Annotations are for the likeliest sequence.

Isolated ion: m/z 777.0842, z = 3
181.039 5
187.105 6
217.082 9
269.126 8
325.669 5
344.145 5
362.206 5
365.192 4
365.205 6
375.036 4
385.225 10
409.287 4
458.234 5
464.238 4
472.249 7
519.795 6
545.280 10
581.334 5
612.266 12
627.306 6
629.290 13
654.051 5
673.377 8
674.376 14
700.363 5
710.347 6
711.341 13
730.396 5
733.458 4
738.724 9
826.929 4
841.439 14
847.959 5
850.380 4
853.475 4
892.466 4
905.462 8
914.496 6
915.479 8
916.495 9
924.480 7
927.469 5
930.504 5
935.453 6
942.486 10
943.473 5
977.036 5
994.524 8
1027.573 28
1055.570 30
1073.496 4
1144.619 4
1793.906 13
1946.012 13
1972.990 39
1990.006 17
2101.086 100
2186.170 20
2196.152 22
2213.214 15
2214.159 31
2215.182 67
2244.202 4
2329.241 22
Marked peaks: b3 at 344.145, b5 at 629.290, b7 at 841.439, b8 at 942.486, b9 at 1055.570, b15^2 at 905.462, b16 at 1972.990, b17 at 2101.086, b18 at 2214.159, b5-NH3 at 612.266, b6-H2O at 710.347, b8-H2O at 924.480, b18-H2O at 2196.152, a2 at 217.082, a8 at 914.496, a9 at 1027.573, a18 at 2186.170, precursor at 2329.241, int(PRQY) at 545.280, int(PRQYK) at 673.377
ID: DEVERVITIMQNPRQYKIP
Estimated confidence: secure
Mods: none
Share of listed intensity explained: 53%
Cleavages seen: 9 of 18
Observed mass: 2328.231 Da

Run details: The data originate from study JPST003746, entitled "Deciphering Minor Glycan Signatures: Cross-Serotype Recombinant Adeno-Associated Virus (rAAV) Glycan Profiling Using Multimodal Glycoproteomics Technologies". The study profiles minor glycan signatures in recombinant adeno-associated virus preparations across serotypes using lectin microarrays and LC-MS/MS glycoproteomics. Runs compare Urtica dioica lectin (UDA) single-step protein-level enrichment with UDA protein/glycopeptide dual enrichment around Asp-N digestion, on vectors of different serotypes including empty capsids. Sample conditions: organism: adeno-associated virus (recombinant vector); strain: AAV serotype 5; material: purified recombinant AAV vector preparation. The proteins had been digested by Asp-N. The instrument in this experiment was timsTOF fleX MALDI-2.